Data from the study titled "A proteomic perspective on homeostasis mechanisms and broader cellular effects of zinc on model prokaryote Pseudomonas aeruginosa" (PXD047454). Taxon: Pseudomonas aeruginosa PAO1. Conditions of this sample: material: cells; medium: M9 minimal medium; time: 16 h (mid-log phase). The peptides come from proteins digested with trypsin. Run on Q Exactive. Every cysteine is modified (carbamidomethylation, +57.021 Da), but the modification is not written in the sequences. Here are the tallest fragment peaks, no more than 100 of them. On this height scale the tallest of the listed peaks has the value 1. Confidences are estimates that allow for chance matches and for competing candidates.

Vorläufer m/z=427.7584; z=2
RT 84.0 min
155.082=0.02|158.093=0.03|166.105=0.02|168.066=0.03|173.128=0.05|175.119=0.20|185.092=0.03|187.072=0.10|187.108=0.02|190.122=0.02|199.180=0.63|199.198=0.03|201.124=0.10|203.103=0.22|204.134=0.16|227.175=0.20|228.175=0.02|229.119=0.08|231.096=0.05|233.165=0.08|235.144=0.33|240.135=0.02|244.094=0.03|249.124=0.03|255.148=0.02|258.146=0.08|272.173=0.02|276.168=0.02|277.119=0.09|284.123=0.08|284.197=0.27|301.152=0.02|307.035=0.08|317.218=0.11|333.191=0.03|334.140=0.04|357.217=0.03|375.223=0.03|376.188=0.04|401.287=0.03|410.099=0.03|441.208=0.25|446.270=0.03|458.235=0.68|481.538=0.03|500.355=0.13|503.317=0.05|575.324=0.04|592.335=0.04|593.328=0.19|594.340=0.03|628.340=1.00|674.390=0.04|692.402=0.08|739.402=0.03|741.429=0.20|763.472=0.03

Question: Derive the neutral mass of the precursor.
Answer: Mass (neutral) 853.502 Da, computed as (m/z − 1.00728) × 2.

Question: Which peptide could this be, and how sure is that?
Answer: IIGIPGER (very likely)

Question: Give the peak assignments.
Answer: 628.340 y6; 458.235 y4; 199.180 a2; 284.197 b3; 441.208 y4-NH3; 227.175 b2; 175.119 y1; 741.429 y7; 187.072 int GE; 284.123 int PGE; 158.093 y1-NH3; 155.082 int PG

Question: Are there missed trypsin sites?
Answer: No missed sites.

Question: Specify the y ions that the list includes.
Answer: y1, y4, y6 and y7.

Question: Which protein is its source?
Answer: DNA topoisomerase 4 subunit A (parC, Q9HUK1), residues 679 to 686; it is shared, with other genes numbering 1.